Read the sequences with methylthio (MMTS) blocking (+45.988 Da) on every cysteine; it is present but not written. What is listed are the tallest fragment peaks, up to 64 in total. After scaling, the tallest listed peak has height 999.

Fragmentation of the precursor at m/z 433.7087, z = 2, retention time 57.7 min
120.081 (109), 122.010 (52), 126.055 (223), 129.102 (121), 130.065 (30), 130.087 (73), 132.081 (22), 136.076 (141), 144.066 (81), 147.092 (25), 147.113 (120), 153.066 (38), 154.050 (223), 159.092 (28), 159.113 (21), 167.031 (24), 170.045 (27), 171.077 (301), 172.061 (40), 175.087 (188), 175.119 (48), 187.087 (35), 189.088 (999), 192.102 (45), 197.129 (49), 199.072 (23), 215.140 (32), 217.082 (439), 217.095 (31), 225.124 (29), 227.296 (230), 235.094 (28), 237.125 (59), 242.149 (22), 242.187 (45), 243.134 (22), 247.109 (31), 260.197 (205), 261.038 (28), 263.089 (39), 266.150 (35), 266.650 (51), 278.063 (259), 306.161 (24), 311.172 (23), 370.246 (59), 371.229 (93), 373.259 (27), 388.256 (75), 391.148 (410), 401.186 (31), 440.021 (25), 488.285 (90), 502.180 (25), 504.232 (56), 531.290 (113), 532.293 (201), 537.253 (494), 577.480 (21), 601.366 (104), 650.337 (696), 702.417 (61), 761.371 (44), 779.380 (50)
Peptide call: SEICQLK, 99%
Monoisotopic mass: 865.4038 Da
Error: -1.1 ppm
Bond coverage: 6 of 6
Observed mass: 865.403 Da
Residues the ladder does not order: none
Labelled peaks:
* 147.11 = y1
* 260.20 = y2
* 388.26 = y3
* 537.25 = y4
* 650.34 = y5
* 779.38 = y6
* 217.08 = b2
* 129.10 = y1-H2O
* 130.09 = y1-NH3
* 242.19 = y2-H2O
* 370.25 = y3-H2O
* 371.23 = y3-NH3
* 761.37 = y6-H2O
* 199.07 = b2-H2O
* 189.09 = a2
* 215.14 = EI-CO internal
* 225.12 = EI-H2O internal
* 235.09 = IC-CO internal
* 242.15 = QL internal
* 243.13 = EI internal
* 263.09 = IC internal
* 278.06 = CQ internal
* 391.15 = ICQ internal
* 504.23 = ICQL internal

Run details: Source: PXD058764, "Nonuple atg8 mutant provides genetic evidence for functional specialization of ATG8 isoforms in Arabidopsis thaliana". The sample originates from Arabidopsis thaliana. Sample conditions: strain: Col-0; material: seedlings, 7-day-old; extract: streptavidin pull-down of biotinylated proteins, on-bead trypsin digest. Cleaved with trypsin. MS instrument: Orbitrap Exploris 480 | fragmentation: HCD.